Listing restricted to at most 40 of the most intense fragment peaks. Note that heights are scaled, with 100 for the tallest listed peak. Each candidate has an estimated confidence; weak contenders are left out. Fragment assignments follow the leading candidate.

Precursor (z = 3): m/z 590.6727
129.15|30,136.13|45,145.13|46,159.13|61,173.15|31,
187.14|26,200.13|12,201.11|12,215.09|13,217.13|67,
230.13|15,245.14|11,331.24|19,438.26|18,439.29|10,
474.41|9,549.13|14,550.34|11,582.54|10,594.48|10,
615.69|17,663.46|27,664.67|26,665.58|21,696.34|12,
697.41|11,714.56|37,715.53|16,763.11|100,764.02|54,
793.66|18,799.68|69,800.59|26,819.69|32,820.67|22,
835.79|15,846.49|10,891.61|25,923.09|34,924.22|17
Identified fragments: y7 at 846.49; y9 2+ at 549.13; y12 2+ at 714.56; y14 2+ at 799.68; b2 at 173.15; b3 at 230.13; b14 2+ at 763.11; y1-H2O at 129.15; a2 at 145.13
Putative peptide: TAGLVMTHLILKDMVK
Assignment confidence: 99%
Other possibilities: nothing close
Precursor error: +1.1 ppm
Intensity explained: 33%
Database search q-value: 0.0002
Measured neutral mass: 1768.996 Da
Residues whose order the peaks leave open: T1-A2, V5-T7, H8-L9, I10-M14, V15-K16

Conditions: Source organism: Mus musculus. Sample conditions: strain: TX1072 female embryonic stem cell line or derived clone; material: embryonic stem cell nuclear extract; extract: anti-FLAG immunoprecipitation, on-bead digest. Peptides were produced with trypsin as the protease. Note that the data were acquired on Orbitrap Fusion with HCD fragmentation. The fragment scans are low resolution (about ±0.5 m/z).